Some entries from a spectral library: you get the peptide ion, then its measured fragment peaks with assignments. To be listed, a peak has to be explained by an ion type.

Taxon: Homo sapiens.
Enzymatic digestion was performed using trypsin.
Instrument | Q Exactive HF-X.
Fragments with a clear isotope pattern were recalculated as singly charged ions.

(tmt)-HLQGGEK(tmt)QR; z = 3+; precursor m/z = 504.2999
101.071 78 imm(Q)
102.055 139 imm(E)
110.072 499 imm(H)
112.087 255 imm(R-NH3)
157.109 121 y1-H2O
158.093 159 y1-NH3
175.120 667 y1
230.171 999 whole tag
367.230 244 b1
480.315 106 b2
572.838 198 y8++
903.522 89 y6
1510.890 765 parent
Confidence: 0.95

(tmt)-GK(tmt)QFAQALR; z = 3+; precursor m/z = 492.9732
101.071 85 imm(Q)
112.087 70 imm(R-NH3)
120.081 152 imm(F)
158.093 148 y1-NH3
175.119 607 y1
230.171 593 whole tag
271.177 50 y2-NH3
287.196 68 b1
359.241 35 y3
487.299 66 y4
558.337 54 y5
616.456 65 a2
644.451 39 b2
705.406 58 y6
744.515 79 a3
772.510 196 b3
833.463 40 y7
891.584 138 a4
919.578 284 b4
962.622 105 a5
990.615 390 b5
1090.679 208 a6
1118.675 668 b6
1161.716 70 a7
1189.713 201 b7
1476.907 999 parent
Confidence: 0.99